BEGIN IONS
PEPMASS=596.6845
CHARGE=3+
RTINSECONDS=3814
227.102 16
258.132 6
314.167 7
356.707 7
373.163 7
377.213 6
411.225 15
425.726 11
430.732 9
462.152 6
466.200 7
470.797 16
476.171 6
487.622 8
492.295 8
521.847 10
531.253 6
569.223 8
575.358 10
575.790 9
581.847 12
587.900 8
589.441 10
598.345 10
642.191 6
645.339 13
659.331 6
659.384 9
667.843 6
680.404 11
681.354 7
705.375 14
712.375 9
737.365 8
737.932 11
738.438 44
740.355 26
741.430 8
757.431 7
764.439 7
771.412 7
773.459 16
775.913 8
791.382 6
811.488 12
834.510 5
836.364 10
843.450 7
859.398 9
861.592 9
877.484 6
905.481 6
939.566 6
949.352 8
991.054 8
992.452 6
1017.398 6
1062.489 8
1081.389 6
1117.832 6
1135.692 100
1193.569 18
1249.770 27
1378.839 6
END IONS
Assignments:
356.71,y6(2+)
811.49,y7 +V
939.57,y8 +K
1135.69,y10 +PV
737.93,y13(2+) +PEL
492.30,y13(3+)
773.46,y14(2+) +A
314.17,b3 +LEA
411.23,b4 +P
680.40,y12-H2O(2+)
764.44,y14-H2O(2+)
Candidate: LEAPELPVKVNPTKPR (0.90)
Protein's organism: Homo sapiens

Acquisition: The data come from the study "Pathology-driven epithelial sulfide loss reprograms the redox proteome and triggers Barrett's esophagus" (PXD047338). Sample species: Homo sapiens. The digest was prepared with trypsin. Measured on timsTOF Pro 2.